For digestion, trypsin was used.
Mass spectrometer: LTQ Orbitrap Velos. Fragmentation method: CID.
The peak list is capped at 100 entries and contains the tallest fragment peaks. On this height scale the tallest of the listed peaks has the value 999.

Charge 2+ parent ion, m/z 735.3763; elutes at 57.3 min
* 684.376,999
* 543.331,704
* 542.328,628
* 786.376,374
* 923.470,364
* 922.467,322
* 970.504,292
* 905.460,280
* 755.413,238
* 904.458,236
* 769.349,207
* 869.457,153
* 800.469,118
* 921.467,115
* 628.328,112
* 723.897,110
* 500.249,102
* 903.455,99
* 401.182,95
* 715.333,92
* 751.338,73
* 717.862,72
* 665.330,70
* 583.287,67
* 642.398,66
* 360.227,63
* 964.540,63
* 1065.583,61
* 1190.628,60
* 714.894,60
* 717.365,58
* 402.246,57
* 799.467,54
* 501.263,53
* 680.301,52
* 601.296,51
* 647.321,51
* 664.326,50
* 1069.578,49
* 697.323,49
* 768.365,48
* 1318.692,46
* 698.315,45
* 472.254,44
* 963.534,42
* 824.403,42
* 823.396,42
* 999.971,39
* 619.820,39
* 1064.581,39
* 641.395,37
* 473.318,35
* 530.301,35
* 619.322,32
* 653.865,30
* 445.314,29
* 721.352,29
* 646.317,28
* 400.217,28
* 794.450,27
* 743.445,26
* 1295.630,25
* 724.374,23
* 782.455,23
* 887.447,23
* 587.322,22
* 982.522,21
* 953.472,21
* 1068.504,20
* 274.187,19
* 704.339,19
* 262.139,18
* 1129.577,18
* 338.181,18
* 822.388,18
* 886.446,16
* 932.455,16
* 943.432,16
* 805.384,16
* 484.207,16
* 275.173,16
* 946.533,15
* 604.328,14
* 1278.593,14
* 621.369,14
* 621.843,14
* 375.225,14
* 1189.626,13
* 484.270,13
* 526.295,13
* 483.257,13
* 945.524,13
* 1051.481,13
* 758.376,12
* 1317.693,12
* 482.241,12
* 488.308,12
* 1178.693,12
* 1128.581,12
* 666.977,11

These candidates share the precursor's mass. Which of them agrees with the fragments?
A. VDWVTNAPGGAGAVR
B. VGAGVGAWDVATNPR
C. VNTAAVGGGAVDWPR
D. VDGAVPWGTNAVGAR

Answer: A

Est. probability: 99%
Assigned peaks:
274.187	y2
401.182	b3
402.246	y4
472.254	a4
482.241	b4-18
500.249	b4
530.301	y6
583.287	b5-18
587.322	y7
601.296	b5
619.322	y13-18^2
619.820	y13-17^2
628.328	y13^2
684.376	y8
697.323	b6-18
698.315	b6-17
715.333	b6
755.413	y9
758.376	a7
768.365	b7-18
769.349	b7-17
786.376	b7
869.457	y10
953.472	y11-17
970.504	y11
1051.481	b11-17
1068.504	b11
1069.578	y12
1278.593	b14-17
1295.630	b14